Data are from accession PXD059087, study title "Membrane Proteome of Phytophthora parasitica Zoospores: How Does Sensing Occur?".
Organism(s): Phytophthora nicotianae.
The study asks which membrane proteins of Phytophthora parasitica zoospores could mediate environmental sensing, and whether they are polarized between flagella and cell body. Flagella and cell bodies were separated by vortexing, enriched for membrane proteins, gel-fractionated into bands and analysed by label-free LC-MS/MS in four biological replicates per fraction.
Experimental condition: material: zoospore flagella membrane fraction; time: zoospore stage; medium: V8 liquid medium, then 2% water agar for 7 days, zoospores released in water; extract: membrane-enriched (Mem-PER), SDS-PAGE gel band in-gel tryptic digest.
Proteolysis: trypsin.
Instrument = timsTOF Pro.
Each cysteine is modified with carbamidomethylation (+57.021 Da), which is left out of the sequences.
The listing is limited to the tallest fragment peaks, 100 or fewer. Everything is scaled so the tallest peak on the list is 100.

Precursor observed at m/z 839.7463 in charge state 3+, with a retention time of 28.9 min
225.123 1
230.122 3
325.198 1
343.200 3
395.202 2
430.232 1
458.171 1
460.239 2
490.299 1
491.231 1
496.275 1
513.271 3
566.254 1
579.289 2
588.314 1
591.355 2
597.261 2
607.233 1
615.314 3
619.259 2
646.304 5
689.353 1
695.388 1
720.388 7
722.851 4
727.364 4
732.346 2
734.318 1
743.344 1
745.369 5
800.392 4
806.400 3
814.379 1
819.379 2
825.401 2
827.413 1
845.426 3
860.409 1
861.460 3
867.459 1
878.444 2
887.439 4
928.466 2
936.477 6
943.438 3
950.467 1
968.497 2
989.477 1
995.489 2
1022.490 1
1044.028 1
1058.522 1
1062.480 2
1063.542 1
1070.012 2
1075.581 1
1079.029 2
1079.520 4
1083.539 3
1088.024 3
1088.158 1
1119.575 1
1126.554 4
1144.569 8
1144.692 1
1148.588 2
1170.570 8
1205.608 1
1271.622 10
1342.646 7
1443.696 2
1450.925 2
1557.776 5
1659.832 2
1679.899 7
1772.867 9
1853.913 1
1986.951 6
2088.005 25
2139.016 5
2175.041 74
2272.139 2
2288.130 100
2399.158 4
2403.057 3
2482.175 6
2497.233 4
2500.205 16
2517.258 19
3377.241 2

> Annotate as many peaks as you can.
490.299: y4
591.355: y5
720.388: y6
867.459: y7
968.497: y8
1083.539: y9
1170.570: y10
1271.622: y11
1342.646: y12
1443.696: y13
1772.867: y16
936.477: y17(2+)
1986.951: y18
2088.005: y19
2175.041: y20
1088.024: y20(2+)
2288.130: y21
1144.569: y21(2+)
343.200: b3
430.232: b4
646.304: b6
745.369: b7
1853.913: y17-H2O
1079.029: y20-H2O(2+)
1079.520: y20-NH3(2+)
2399.158: y22-NH3
513.271: b5-H2O
727.364: b7-H2O
943.438: b9-H2O

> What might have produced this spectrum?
{"TQLSTDVSEITATSDTFETNTKK": "99%"}